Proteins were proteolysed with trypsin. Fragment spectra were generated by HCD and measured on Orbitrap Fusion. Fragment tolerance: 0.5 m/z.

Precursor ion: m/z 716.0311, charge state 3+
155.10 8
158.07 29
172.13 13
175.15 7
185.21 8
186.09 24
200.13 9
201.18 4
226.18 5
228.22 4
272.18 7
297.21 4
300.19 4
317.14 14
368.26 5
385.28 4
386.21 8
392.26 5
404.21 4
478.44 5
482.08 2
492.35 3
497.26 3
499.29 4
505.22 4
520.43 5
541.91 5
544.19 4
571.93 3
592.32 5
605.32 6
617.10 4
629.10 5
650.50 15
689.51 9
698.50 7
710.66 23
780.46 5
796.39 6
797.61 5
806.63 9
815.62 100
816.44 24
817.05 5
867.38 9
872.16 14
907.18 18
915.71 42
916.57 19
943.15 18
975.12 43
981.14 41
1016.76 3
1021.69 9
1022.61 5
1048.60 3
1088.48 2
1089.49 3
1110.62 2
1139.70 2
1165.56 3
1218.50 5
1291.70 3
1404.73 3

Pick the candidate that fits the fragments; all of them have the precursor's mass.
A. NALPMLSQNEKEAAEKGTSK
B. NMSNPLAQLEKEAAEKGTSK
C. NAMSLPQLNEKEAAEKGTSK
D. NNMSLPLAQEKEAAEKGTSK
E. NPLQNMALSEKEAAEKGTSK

C = NAMSLPQLNEKEAAEKGTSK. Matched b and y fragment ions: 8 for A, 6 for B, 13 for C, 4 for D and 6 for E.

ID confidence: high
Ion assignments: 158.07 -> a2, 186.09 -> b2, 300.19 -> b3-NH3, 317.14 -> b3, 386.21 -> b4-H2O, 392.26 -> y4, 404.21 -> b4, 499.29 -> b5-H2O, 520.43 -> y5, 806.63 -> y15-H2O^2, 815.62 -> y15^2, 872.16 -> y16^2, 915.71 -> y17^2, 981.14 -> y18^2, 1016.76 -> y19^2, 1048.60 -> y10, 1291.70 -> y12, 1404.73 -> y13